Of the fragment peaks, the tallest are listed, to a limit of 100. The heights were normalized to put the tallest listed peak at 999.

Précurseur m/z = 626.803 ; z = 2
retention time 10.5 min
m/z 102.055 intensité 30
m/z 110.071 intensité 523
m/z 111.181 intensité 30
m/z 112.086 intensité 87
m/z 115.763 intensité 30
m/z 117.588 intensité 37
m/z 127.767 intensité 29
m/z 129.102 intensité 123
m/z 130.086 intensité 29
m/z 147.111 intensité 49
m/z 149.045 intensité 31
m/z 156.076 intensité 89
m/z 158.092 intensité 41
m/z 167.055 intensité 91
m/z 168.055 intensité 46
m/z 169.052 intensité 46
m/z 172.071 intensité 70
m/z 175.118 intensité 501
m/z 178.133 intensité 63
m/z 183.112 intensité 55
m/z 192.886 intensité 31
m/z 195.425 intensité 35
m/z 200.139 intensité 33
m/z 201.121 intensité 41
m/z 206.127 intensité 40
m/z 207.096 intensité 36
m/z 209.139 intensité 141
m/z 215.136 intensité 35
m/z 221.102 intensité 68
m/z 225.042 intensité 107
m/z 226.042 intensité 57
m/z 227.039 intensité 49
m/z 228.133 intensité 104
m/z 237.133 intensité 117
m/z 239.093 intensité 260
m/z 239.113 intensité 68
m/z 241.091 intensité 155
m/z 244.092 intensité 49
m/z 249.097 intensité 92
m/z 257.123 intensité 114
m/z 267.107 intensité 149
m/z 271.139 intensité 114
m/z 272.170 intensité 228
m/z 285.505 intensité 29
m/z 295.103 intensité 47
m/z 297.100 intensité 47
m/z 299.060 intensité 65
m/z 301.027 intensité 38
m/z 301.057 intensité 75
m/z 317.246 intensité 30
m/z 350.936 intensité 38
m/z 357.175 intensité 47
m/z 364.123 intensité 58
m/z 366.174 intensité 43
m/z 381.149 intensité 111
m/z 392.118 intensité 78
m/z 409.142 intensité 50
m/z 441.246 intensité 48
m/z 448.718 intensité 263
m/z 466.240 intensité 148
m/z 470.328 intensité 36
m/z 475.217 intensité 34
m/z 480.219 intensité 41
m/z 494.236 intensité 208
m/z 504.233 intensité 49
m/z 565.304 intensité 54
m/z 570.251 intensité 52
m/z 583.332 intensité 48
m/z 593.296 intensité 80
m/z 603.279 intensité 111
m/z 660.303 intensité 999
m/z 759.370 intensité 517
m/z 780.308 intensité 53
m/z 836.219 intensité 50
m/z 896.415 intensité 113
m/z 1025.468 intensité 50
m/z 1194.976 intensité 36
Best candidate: INEHVGGANADR, probability 99%
Mods: none; Chemical formula: C50H81N19O19; Matched intensity: 61%; Bonds covered: 6 of 11; From protein: Putative helicase (NITMOv2_3787, A0A0K2GGT4); Residues: 552-563; Order not fixed by the main ion series: I1-N2, G7-D11
Labelled peaks: 660.303 [y(7)], 110.071 [imm H], 759.370 [y(8)], 175.118 [y(1)], 448.718 [y(9)++], 494.236 [b(4)], 267.107 [internal-EH], 466.240 [a(4)], 209.139 [internal-HV-CO], 237.133 [internal-HV], 257.123 [internal-ANA], 381.149 [internal-NEH], 603.279 [y(6)], 228.133 [b(2)], 249.097 [internal-EH-H2O], 112.086 [imm R-NH3], 593.296 [b(5)], 239.113 [internal-EH-CO], 565.304 [a(5)], 1025.468 [y(10)], 244.092 [internal-NE], 504.233 [y(10)-H2O++], 357.175 [b(3)], 366.174 [internal-EHV], 480.219 [internal-NEHV], 158.092 [y(1)-NH3], 200.139 [a(2)], 102.055 [imm E]

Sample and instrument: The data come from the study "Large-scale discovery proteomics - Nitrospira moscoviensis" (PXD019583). The sample was obtained from Nitrospira moscoviensis. The sample: run type: fraction series; strain: M-1; genome: NZ_CP011801.1; material: cells; medium: NOB mineral salts medium with nitrite; setting: membrane bioreactor, steady state; extract: soluble protein fraction, high pH reversed-phase fractionated; fraction: high pH fraction 1. The proteins had been digested by trypsin. Acquisition was done on Q Exactive.